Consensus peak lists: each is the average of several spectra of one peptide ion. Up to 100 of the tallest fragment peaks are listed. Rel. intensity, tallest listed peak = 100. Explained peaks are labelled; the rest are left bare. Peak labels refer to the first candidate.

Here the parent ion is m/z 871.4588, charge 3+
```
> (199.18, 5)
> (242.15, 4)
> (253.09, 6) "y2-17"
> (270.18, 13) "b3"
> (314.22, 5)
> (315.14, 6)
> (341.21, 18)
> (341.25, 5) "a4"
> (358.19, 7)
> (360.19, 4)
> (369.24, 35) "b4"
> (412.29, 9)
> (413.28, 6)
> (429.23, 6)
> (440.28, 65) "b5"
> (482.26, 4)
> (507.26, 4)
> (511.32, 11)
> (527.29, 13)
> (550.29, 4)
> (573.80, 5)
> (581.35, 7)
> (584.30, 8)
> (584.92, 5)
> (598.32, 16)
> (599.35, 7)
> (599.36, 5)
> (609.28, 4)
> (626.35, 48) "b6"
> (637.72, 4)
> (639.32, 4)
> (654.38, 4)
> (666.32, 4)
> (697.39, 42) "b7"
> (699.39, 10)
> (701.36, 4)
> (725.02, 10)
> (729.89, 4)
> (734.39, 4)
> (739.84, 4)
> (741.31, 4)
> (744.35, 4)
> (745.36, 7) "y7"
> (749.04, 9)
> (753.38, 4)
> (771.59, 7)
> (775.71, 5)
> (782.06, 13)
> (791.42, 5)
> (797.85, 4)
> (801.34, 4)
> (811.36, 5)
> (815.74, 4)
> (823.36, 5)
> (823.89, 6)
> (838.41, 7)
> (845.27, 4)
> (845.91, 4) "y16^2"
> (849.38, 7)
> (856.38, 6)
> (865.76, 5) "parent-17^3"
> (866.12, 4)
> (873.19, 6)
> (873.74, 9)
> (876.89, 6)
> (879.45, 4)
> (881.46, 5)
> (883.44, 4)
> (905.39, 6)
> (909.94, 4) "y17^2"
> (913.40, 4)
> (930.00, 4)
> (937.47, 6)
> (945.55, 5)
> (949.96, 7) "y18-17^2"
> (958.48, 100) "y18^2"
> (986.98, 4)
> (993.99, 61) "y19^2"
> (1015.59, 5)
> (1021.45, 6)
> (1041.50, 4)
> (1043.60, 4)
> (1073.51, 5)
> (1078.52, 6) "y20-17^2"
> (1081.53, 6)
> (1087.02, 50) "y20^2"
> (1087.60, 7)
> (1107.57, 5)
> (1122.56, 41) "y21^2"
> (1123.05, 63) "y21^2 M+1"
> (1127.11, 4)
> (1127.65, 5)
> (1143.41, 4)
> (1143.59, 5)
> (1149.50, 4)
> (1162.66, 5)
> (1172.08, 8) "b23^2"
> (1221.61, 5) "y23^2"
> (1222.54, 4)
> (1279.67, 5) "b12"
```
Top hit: GIVVAWAPQEEVLAHPAVGGFLTHN
ID confidence: probable
PTMs: none; Theoretical neutral mass: 2611.3547 Da; Intensity explained: 56%; Source protein: DIMBOA UDP-glucosyltransferase BX9 (BX9, B4G072); Species: Zea mays; Residues the ladder does not order: G1-I2, E10-V12, L13-V18, G19-T23, H24-N25

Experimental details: The sample was sourced from Zea mays. Method used for fragmentation: CID.